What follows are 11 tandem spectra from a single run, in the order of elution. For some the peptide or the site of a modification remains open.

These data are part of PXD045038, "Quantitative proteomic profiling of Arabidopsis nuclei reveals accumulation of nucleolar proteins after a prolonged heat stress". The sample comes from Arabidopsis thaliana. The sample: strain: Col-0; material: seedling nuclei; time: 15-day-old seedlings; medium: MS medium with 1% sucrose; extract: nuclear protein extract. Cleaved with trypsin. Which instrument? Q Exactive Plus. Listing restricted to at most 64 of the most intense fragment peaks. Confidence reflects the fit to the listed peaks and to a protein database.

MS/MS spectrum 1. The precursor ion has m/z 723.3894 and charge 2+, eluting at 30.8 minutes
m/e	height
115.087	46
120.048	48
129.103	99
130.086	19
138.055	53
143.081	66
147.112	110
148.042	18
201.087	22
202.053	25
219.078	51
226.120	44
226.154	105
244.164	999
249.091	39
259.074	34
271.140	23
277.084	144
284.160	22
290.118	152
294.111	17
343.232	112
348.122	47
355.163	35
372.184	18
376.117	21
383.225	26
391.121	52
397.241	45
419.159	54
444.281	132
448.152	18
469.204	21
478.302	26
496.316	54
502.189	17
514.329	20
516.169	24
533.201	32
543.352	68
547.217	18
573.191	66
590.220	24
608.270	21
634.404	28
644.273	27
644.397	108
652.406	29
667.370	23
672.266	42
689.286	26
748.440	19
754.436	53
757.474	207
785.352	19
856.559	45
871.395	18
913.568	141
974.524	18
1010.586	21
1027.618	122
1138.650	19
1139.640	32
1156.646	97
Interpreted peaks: [(115.087, "a(2)"), (129.103, "y(1)-H2O"), (130.086, "y(1)-NH3"), (143.081, "b(2)"), (147.112, "y(1)"), (219.078, "internal-AM[Oxidation]"), (226.120, "b(3)-CH4SO"), (226.154, "y(2)-H2O"), (244.164, "y(2)"), (249.091, "internal-M[Oxidation]E-CO"), (259.074, "internal-M[Oxidation]E-H2O"), (271.140, "internal-NGV"), (277.084, "internal-M[Oxidation]E"), (290.118, "b(3)"), (343.232, "y(3)"), (348.122, "internal-AM[Oxidation]E"), (397.241, "internal-VTVP"), (419.159, "b(4)"), (444.281, "y(4)"), (469.204, "b(5)-CH4SO"), (516.169, "b(5)-NH3"), (533.201, "b(5)"), (543.352, "y(5)"), (573.191, "b(6)-NH3"), (590.220, "b(6)"), (644.397, "y(6)"), (672.266, "b(7)-NH3"), (689.286, "b(7)"), (757.474, "y(7)"), (785.352, "b(8)-NH3"), (856.559, "y(8)"), (913.568, "y(9)"), (1010.586, "y(10)-NH3"), (1027.618, "y(10)"), (1138.650, "y(11)-H2O"), (1139.640, "y(11)-NH3"), (1156.646, "y(11)")]
Possible peptides: {"AAM[Oxidation]ENGVLTVTVPK": "fairly confident"}
Source protein: 17.6 kDa class I heat shock protein 2 (HSP17.6B, Q9ZW31) | Organism: Arabidopsis thaliana

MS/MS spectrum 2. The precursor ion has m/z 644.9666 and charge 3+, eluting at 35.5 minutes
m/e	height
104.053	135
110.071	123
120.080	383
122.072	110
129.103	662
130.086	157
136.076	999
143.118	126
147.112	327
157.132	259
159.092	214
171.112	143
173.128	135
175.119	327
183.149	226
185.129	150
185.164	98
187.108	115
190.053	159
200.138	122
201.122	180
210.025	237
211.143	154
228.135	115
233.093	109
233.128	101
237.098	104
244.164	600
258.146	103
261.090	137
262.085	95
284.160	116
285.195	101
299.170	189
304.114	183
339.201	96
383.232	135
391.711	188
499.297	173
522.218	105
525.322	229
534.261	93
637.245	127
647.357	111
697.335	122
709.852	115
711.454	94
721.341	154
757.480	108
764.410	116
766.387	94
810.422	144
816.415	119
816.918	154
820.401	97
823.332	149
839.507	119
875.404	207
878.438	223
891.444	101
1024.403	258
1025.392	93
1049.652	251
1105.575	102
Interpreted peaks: [(104.053, "Imm-M"), (110.071, "Imm-H"), (129.103, "y(1)-H2O"), (130.086, "y(1)-NH3"), (136.076, "Imm-Y"), (147.112, "y(1)"), (159.092, "Imm-W"), (233.128, "a(2)"), (258.146, "y(2)-H2O"), (522.218, "y(4)"), (637.245, "y(5)"), (697.335, "b(6)"), (810.422, "b(7)"), (823.332, "y(6)"), (1024.403, "y(8)")]
Possible peptides: {"YPIEHGIVSNWDDMEK": "fairly confident"}

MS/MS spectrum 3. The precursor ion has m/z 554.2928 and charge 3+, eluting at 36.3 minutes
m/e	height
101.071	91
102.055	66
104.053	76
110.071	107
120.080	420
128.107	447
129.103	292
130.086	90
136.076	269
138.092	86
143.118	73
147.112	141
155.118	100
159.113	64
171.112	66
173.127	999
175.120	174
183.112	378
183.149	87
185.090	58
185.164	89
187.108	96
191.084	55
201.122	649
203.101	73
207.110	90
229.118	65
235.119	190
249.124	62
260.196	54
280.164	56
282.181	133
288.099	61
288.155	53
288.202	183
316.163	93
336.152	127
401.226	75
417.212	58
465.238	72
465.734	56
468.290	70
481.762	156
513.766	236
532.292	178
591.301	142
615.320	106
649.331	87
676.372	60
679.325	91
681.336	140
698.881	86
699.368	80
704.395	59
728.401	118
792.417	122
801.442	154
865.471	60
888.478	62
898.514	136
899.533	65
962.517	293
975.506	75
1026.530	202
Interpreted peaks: [(104.053, "Imm-M"), (110.071, "Imm-H"), (120.080, "Imm-F"), (159.113, "internal-VS-CO"), (173.127, "a(2)"), (175.120, "y(1)"), (183.112, "b(2)-H2O"), (187.108, "internal-VS"), (201.122, "b(2)"), (235.119, "internal-PH"), (249.124, "internal-FT"), (282.181, "b(3)-H2O"), (288.155, "internal-TVS"), (288.202, "y(2)"), (465.238, "y(7)++"), (468.290, "y(4)-CH4SO"), (481.762, "y(8)-CH4SO++"), (513.766, "y(8)++"), (532.292, "y(4)"), (679.325, "y(5)"), (681.336, "y(11)++"), (792.417, "y(6)"), (865.471, "y(7)-CH4SO"), (1026.530, "y(8)")]
Possible peptides: {"VTVSFTPHLM[Oxidation]PM[Oxidation]IR": "confident"}

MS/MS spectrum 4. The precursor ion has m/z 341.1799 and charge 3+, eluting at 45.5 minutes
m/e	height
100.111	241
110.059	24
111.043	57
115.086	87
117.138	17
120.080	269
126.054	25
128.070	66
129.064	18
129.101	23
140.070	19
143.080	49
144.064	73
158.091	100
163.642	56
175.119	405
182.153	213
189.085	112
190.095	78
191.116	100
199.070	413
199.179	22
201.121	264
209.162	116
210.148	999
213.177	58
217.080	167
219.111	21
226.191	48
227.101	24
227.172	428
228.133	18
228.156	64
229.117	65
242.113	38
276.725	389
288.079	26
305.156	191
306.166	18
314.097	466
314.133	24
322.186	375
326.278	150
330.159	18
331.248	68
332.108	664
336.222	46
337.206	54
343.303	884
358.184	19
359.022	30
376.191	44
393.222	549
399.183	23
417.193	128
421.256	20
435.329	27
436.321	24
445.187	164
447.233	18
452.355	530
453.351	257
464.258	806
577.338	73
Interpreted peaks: [(115.086, "internal-AA-CO"), (120.080, "Imm-F"), (143.080, "internal-AA"), (158.091, "y(1)-NH3"), (175.119, "y(1)"), (189.085, "a(2)"), (191.116, "internal-AF-CO"), (199.070, "b(2)-H2O"), (199.179, "internal-IL-CO"), (201.121, "internal-DI-CO"), (217.080, "b(2)"), (219.111, "internal-AF"), (227.172, "internal-IL"), (229.117, "internal-DI"), (305.156, "y(2)-NH3"), (314.097, "b(3)-H2O"), (322.186, "y(2)"), (332.108, "b(3)"), (337.206, "y(6)-NH3++"), (376.191, "y(3)-NH3"), (393.222, "y(3)"), (417.193, "a(4)"), (445.187, "b(4)"), (447.233, "y(4)-NH3"), (464.258, "y(4)"), (577.338, "y(5)")]
Possible peptides: {"DTDILAAFR": "fairly confident"}

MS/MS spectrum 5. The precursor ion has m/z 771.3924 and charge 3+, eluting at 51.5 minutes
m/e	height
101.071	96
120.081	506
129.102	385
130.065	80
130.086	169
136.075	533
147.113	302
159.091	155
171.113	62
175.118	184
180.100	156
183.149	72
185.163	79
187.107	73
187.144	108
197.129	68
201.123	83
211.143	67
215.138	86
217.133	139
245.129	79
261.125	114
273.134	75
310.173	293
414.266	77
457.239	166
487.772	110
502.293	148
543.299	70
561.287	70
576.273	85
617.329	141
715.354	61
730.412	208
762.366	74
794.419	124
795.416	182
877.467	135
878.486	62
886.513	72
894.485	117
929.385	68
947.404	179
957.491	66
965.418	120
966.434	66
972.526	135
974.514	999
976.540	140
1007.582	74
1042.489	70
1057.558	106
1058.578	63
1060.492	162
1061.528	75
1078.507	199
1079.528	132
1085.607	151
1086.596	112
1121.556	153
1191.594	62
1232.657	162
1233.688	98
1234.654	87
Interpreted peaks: [(101.071, "Imm-Q"), (120.081, "Imm-F"), (129.102, "a(2)"), (130.086, "y(1)-NH3"), (136.075, "Imm-Y"), (147.113, "y(1)"), (187.144, "internal-TL-CO"), (197.129, "internal-TL-H2O"), (215.138, "internal-TL"), (217.133, "internal-PF-CO"), (245.129, "internal-PF"), (261.125, "internal-IM[Oxidation]"), (487.772, "y(8)++"), (502.293, "y(4)"), (561.287, "y(9)++"), (576.273, "b(6)"), (617.329, "y(5)"), (730.412, "y(6)"), (877.467, "y(7)"), (947.404, "b(11)-H2O"), (957.491, "y(8)-NH3"), (965.418, "b(11)"), (974.514, "y(8)"), (1057.558, "y(9)-CH4SO"), (1060.492, "b(12)-H2O"), (1078.507, "b(12)"), (1121.556, "y(9)"), (1191.594, "b(13)"), (1234.654, "y(10)")]
Possible peptides: {"VGYGAQGSGSTLIM[Oxidation]PFLDNQLK": "fairly confident"}
Source protein: Proteasome subunit beta type-1 (PBF1, P42742) | Organism: Arabidopsis thaliana

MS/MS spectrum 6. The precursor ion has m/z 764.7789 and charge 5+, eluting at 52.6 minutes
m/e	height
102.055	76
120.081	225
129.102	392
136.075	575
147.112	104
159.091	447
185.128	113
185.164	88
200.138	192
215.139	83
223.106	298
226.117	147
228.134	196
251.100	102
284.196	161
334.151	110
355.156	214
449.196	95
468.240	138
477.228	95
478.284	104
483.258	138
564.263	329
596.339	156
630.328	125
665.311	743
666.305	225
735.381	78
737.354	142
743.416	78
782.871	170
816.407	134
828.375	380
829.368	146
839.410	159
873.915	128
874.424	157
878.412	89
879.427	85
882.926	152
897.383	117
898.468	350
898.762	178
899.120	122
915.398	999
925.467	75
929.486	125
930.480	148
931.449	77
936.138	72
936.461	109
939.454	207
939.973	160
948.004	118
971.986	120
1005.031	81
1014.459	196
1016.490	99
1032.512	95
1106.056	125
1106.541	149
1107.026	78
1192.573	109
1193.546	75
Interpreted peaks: [(102.055, "Imm-E"), (120.081, "Imm-F"), (129.102, "y(1)-H2O"), (136.075, "Imm-Y"), (147.112, "y(1)"), (159.091, "Imm-W"), (200.138, "a(2)"), (223.106, "internal-SY-CO"), (226.117, "internal-PQ"), (228.134, "b(2)"), (251.100, "internal-SY"), (449.196, "y(8)-H2O++"), (477.228, "y(4)"), (478.284, "b(4)"), (483.258, "internal-KPQE"), (564.263, "y(5)"), (665.311, "y(6)"), (737.354, "b(7)"), (782.871, "b(15)++"), (828.375, "y(7)"), (839.410, "b(16)++"), (873.915, "b(17)-H2O++"), (874.424, "b(17)-NH3++"), (882.926, "b(17)++"), (897.383, "y(8)-H2O"), (915.398, "y(8)"), (936.138, "b(25)+++"), (939.454, "b(18)++"), (971.986, "y(16)++"), (1014.459, "y(9)"), (1032.512, "b(19)++"), (1106.056, "b(20)++"), (1192.573, "b(12)")]
Possible peptides: {"NIIHGSDGPETAKDEISLWFKPQELVSYTSNSEK": "confident"}

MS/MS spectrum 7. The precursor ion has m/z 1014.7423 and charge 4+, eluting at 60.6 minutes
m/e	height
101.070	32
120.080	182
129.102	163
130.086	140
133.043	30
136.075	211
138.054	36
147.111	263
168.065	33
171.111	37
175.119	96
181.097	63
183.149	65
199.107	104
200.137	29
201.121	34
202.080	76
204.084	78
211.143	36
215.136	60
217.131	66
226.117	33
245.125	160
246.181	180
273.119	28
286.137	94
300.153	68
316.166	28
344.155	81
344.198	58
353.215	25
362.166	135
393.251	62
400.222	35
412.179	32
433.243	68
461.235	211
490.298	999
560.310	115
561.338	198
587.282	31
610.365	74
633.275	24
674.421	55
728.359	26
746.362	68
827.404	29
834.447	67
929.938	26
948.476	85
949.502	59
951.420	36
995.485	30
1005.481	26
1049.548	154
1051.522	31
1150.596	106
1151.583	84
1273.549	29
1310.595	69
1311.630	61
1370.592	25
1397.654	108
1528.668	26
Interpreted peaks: [(120.080, "Imm-F"), (129.102, "y(1)-H2O"), (130.086, "y(1)-NH3"), (133.043, "Imm-C(cam)"), (136.075, "Imm-Y"), (147.111, "y(1)"), (171.111, "internal-PT-CO"), (181.097, "internal-PT-H2O"), (183.149, "internal-IP-CO"), (199.107, "internal-PT"), (201.121, "internal-IS"), (202.080, "internal-SN"), (211.143, "internal-IP"), (246.181, "y(2)"), (273.119, "internal-SNA"), (286.137, "b(3)"), (316.166, "internal-APF"), (344.198, "internal-PFV"), (393.251, "y(3)"), (461.235, "internal-PTYV"), (490.298, "y(4)"), (560.310, "internal-PTYVV"), (561.338, "y(5)"), (674.421, "y(6)"), (728.359, "b(7)-H2O"), (746.362, "b(7)"), (834.447, "y(7)"), (948.476, "y(17)++"), (1049.548, "y(9)"), (1150.596, "y(10)"), (1397.654, "y(12)")]
Possible peptides: {"GDIPTYVVGVNAELYSHEDTIISNASC[Carbamidomethyl]TTNC[Carbamidomethyl]LAPFVK": "fairly confident"}

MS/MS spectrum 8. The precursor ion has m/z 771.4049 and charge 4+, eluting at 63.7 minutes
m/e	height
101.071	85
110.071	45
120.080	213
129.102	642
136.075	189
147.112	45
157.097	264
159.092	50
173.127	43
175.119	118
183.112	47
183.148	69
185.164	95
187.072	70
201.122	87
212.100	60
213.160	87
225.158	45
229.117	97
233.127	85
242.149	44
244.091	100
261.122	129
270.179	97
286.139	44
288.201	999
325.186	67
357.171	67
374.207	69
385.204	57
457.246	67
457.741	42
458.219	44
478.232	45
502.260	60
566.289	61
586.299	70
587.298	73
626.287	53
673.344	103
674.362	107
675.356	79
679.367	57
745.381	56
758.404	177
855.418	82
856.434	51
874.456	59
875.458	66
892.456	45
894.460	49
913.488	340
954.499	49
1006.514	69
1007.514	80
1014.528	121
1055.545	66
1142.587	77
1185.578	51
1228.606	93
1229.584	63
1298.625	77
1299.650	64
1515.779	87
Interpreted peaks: [(101.071, "Imm-Q"), (110.071, "Imm-H"), (120.080, "Imm-F"), (129.102, "a(2)"), (136.075, "Imm-Y"), (157.097, "b(2)"), (173.127, "internal-TV-CO"), (175.119, "y(1)"), (183.112, "internal-TV-H2O"), (185.164, "internal-VL-CO"), (187.072, "internal-GE"), (201.122, "internal-TV"), (213.160, "internal-VL"), (229.117, "internal-LD"), (233.127, "internal-PY-CO"), (242.149, "internal-LQ"), (244.091, "internal-DQ"), (261.122, "internal-PY"), (270.179, "b(3)"), (286.139, "internal-VGE"), (288.201, "y(2)"), (357.171, "internal-LDQ"), (374.207, "internal-IPY"), (385.204, "b(4)"), (457.246, "y(7)++"), (458.219, "internal-LDQT"), (502.260, "internal-PYLQ"), (566.289, "y(4)"), (626.287, "internal-PHIYD"), (679.367, "y(5)"), (758.404, "y(12)++"), (913.488, "y(7)"), (1014.528, "y(8)"), (1055.545, "y(17)-NH3++"), (1142.587, "y(9)"), (1515.779, "y(12)")]
Possible peptides: {"GVLDQTVGEGTHFLIPYLQTPHIYDIR": "fairly confident"}

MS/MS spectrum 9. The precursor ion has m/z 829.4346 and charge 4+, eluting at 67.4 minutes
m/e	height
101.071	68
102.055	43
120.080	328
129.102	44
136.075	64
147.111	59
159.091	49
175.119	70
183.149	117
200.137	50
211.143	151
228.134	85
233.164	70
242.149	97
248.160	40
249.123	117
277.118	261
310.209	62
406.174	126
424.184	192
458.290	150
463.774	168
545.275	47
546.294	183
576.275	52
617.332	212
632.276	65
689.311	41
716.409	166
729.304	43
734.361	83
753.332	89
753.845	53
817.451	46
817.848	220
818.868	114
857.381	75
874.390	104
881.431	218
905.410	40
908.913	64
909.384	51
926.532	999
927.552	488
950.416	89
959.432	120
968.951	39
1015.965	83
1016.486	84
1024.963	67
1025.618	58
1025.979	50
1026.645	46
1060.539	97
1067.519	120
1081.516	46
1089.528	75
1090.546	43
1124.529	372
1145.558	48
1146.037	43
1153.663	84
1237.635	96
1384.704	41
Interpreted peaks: [(101.071, "Imm-Q"), (102.055, "Imm-E"), (175.119, "y(1)"), (228.134, "internal-VAG"), (310.209, "internal-VPL"), (463.774, "y(9)++"), (546.294, "y(5)"), (617.332, "y(6)"), (632.276, "b(12)++"), (716.409, "y(7)"), (753.332, "b(14)++"), (817.848, "b(15)++"), (874.390, "b(16)++"), (908.913, "b(17)-H2O++"), (926.532, "y(9)"), (959.432, "b(18)-H2O++"), (1015.965, "b(19)-H2O++"), (1024.963, "b(19)++"), (1025.618, "y(10)"), (1081.516, "b(20)++"), (1145.558, "b(21)++"), (1153.663, "y(11)")]
Possible peptides: {"GGM[Oxidation]VHPHTSVEDLEELSTLLQVPLVAGTVNR": "fairly confident"}
Source protein: Eukaryotic translation initiation factor 6-2 (EIF6-2, Q9M060) | Organism: Arabidopsis thaliana

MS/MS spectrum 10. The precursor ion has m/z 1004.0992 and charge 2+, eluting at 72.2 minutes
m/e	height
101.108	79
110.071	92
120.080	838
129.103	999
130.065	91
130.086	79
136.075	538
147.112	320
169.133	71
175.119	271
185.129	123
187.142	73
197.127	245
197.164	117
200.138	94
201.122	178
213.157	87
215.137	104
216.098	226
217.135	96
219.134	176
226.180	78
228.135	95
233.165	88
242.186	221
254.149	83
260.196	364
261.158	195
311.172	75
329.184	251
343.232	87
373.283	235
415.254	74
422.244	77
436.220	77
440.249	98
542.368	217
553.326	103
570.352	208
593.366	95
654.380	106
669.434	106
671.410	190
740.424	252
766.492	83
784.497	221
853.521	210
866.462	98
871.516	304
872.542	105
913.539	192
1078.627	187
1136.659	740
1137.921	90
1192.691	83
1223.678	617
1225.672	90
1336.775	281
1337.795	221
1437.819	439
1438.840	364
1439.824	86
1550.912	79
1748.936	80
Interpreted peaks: [(101.108, "a(1)"), (120.080, "Imm-F"), (129.103, "y(1)-H2O"), (130.086, "y(1)-NH3"), (136.075, "Imm-Y"), (147.112, "y(1)"), (187.142, "internal-IT-CO"), (197.127, "internal-IT-H2O"), (200.138, "internal-NL-CO"), (201.122, "internal-LS"), (213.157, "internal-VI"), (215.137, "internal-IT"), (216.098, "internal-TN"), (228.135, "internal-NL"), (233.165, "internal-IF-CO"), (242.186, "b(2)"), (260.196, "y(2)"), (261.158, "internal-IF"), (343.232, "b(3)"), (373.283, "y(3)"), (415.254, "internal-LTLS"), (440.249, "b(4)-NH3"), (553.326, "b(5)-NH3"), (570.352, "b(5)"), (593.366, "y(5)"), (654.380, "b(6)-NH3"), (671.410, "b(6)"), (740.424, "y(6)"), (766.492, "b(7)-H2O"), (784.497, "b(7)"), (853.521, "y(7)"), (871.516, "b(8)"), (1136.659, "y(10)"), (1336.775, "y(12)"), (1437.819, "y(13)"), (1550.912, "y(14)")]
Possible peptides: {"KITNLTLSPSVIFGYLLK": "confident"}
Source protein: Photosystem II CP43 reaction center protein (psbC, P56778) | Organism: Arabidopsis thaliana

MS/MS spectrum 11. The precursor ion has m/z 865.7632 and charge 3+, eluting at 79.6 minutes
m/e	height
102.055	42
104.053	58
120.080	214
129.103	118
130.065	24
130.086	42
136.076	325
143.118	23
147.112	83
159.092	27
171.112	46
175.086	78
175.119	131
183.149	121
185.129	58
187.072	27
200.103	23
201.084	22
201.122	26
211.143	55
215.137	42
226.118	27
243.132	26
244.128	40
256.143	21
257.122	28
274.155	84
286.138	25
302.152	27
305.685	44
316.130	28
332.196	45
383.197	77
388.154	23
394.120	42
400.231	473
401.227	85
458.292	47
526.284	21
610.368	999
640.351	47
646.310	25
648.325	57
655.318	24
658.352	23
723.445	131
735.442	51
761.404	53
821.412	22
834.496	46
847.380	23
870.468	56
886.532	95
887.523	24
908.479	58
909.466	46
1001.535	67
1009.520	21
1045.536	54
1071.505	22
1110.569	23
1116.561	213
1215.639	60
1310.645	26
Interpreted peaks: [(102.055, "Imm-E"), (104.053, "Imm-M"), (136.076, "Imm-Y"), (143.118, "internal-AV-CO"), (159.092, "Imm-W"), (171.112, "internal-AV"), (175.086, "a(1)"), (175.119, "y(1)"), (183.149, "internal-IP-CO"), (187.072, "internal-DA"), (211.143, "internal-IP"), (215.137, "internal-EL-CO"), (226.118, "internal-PQ"), (243.132, "internal-EL"), (244.128, "internal-DK"), (274.155, "a(2)"), (286.138, "internal-DAV"), (302.152, "b(2)"), (305.685, "y(5)++"), (383.197, "y(3)-NH3"), (400.231, "y(3)"), (610.368, "y(5)"), (640.351, "b(5)-H2O"), (646.310, "b(10)-H2O++"), (655.318, "b(10)++"), (658.352, "b(5)"), (723.445, "y(6)"), (821.412, "b(6)"), (1001.535, "y(8)"), (1045.536, "b(8)-H2O"), (1116.561, "y(9)"), (1215.639, "y(10)")]
Possible peptides: {"W[Oxidation]VDKIYELMDAVDDYIPIPQR": "leaning", "WVDKIYELM[Oxidation]DAVDDYIPIPQR": "doubtful"}
These differ only in where the modification sits.